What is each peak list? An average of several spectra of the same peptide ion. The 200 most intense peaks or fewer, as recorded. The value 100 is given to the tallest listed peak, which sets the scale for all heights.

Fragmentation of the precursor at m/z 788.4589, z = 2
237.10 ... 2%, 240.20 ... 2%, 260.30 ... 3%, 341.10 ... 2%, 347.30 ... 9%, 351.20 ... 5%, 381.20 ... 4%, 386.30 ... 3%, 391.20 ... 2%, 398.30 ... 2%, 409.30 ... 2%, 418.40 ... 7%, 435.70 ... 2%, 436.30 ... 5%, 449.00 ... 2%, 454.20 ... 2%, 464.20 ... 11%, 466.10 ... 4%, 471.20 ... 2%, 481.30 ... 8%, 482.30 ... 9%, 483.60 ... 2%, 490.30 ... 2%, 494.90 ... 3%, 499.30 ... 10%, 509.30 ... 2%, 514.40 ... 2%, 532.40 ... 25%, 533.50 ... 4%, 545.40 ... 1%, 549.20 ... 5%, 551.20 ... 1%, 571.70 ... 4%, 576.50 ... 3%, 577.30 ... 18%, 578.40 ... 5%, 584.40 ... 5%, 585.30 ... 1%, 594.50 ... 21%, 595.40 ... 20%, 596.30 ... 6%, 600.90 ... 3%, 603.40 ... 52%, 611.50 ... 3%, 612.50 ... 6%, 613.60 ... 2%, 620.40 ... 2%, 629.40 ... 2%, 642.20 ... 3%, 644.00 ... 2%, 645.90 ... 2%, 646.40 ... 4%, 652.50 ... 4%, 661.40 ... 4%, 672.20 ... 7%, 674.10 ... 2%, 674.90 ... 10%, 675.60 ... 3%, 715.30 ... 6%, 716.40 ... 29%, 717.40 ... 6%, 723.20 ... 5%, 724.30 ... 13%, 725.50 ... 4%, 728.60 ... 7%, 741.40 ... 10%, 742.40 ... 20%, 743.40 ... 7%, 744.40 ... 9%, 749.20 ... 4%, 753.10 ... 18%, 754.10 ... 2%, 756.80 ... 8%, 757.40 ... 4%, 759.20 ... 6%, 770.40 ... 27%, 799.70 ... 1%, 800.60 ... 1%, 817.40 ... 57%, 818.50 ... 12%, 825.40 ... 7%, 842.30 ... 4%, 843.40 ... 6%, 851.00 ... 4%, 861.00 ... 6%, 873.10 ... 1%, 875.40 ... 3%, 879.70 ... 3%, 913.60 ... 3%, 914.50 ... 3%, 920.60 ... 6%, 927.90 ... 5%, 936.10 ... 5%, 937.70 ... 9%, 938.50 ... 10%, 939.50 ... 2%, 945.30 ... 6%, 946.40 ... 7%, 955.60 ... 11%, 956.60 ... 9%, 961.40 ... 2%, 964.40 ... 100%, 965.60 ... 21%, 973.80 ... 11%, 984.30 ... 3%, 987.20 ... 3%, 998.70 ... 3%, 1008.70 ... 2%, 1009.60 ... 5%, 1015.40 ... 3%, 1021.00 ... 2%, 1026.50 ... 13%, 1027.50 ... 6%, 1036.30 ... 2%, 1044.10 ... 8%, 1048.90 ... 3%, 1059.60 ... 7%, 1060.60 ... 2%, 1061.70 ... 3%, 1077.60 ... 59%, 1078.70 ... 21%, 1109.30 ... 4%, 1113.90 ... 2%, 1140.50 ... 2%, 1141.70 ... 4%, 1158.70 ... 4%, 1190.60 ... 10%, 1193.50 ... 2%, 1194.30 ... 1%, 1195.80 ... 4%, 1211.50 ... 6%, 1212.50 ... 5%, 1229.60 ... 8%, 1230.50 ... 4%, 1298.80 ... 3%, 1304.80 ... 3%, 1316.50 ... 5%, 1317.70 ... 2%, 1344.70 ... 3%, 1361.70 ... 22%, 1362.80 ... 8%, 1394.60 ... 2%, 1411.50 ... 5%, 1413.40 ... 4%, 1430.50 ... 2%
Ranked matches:
#1 TIGNLLFTLANASLK (99%)
Theoretical neutral mass: 1574.9032 Da
From protein: Probable glutamine--tRNA ligase (qrs1, Q9Y7Y8)
Residues: 52-66
Taxon: Schizosaccharomyces pombe
Order not shown by the fragments: T1-I2, L14-K15
Peaks accounted for: y2 = 260.30 | y3 = 347.30 | b4 = 386.30 | y4 = 418.40 | a5 = 471.20 | b5-H2O = 481.30 | b5-NH3 = 482.30 | b5 = 499.30 | y5 = 532.40 | y5 iso1 = 533.50 | a6 = 584.40 | b6-H2O = 594.50 | y6 = 603.40 | y7 = 716.40 | y7 iso1 = 717.40 | b7-H2O = 741.40 | b7-NH3 = 742.40 | b7-NH3 iso1 = 743.40 | y8 = 817.40 | y8 iso1 = 818.50 | b8-NH3 = 843.40 | b9-H2O = 955.60 | y9 = 964.40 | y9 iso1 = 965.60 | b10-H2O = 1026.50 | y10-H2O = 1059.60 | y10 = 1077.60 | y10 iso1 = 1078.70 | b11 = 1158.70 | y11 = 1190.60 | b12 = 1229.60 | b12 iso1 = 1230.50 | y12 = 1304.80 | y13-NH3 = 1344.70 | y13 = 1361.70 | y13 iso1 = 1362.80

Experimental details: The sample was taken from Schizosaccharomyces pombe. Dissociation method: CID. Low-resolution MS/MS; allow 0.5 m/z on fragment masses.